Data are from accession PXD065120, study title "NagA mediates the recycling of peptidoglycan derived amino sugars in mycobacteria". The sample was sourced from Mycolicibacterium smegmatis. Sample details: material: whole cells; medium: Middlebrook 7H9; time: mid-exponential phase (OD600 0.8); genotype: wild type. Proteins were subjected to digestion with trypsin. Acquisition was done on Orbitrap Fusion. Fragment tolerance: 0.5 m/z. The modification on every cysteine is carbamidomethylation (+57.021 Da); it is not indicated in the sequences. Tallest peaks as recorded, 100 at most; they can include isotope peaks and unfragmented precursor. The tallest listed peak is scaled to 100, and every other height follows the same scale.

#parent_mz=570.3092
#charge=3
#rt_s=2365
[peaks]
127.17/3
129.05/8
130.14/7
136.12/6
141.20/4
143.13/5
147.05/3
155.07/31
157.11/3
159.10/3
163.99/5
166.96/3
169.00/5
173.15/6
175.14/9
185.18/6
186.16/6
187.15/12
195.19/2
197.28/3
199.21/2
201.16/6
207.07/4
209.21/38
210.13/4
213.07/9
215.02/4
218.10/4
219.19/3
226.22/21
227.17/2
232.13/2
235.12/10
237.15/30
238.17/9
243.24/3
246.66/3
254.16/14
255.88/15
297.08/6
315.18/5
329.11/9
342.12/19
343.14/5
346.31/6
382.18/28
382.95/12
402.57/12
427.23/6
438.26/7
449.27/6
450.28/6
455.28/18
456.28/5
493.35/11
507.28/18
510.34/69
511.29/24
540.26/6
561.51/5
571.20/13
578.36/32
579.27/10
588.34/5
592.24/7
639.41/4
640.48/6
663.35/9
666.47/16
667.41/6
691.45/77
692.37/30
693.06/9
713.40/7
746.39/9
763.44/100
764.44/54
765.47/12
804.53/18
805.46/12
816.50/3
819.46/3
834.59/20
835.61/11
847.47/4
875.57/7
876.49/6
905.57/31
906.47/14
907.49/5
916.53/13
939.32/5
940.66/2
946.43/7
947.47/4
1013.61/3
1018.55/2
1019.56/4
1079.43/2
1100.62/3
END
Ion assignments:
- y1, 175.14
- y4, 510.34
- y4^2, 255.88
- y6, 666.47
- y7, 763.44
- y8, 834.59
- y9, 905.57
- b2, 237.15
- b4, 449.27
- b5, 578.36
- b6, 691.45
- b7, 804.53
- b8, 875.57
- b11, 1100.62
- y4-NH3, 493.35
- y7-NH3, 746.39
- a2, 209.21
- y4 isotope, 511.29
- b5 isotope, 579.27
- y6 isotope, 667.41
- b6 isotope, 692.37
- y7 isotope, 764.44
- b7 isotope, 805.46
- y8 isotope, 835.61
- y9 isotope, 906.47
Proposed peptides:
  HVPDEIIAAPGVPHTR (prob. 99%)
Monoisotopic mass: 1707.9057 Da; Mass error: +0.1 ppm; Bonds covered: 11 of 15; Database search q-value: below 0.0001; Organism: Mycolicibacterium smegmatis; Observed mass: 1707.906 Da